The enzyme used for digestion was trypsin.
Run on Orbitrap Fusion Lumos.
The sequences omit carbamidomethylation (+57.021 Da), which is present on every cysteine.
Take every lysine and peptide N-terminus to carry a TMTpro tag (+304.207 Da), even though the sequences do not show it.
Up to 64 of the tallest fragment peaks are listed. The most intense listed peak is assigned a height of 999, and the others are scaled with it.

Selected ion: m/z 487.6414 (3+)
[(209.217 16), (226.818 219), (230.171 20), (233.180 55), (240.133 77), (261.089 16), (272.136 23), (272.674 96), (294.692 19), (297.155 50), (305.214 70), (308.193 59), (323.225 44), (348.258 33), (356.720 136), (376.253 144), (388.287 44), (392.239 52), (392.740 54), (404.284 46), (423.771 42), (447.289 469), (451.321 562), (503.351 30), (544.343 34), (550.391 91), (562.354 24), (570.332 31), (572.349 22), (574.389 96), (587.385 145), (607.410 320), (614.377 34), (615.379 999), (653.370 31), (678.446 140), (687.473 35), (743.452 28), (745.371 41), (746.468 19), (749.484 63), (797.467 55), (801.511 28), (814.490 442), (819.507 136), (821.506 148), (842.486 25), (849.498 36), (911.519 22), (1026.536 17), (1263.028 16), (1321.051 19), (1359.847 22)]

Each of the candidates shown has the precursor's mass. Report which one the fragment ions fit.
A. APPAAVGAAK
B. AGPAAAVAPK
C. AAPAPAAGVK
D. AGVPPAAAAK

Answer: C

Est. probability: 99%
Fragment assignments: 240.133 -> int APA, 297.155 -> int PAAG, 305.214 -> cleaved tag, 348.258 -> a1, 376.253 -> b1, 423.771 -> y6++, 447.289 -> b2, 451.321 -> y1, 544.343 -> b3, 550.391 -> y2, 587.385 -> a4, 607.410 -> y3, 615.379 -> b4, 678.446 -> y4, 749.484 -> y5, 911.519 -> b8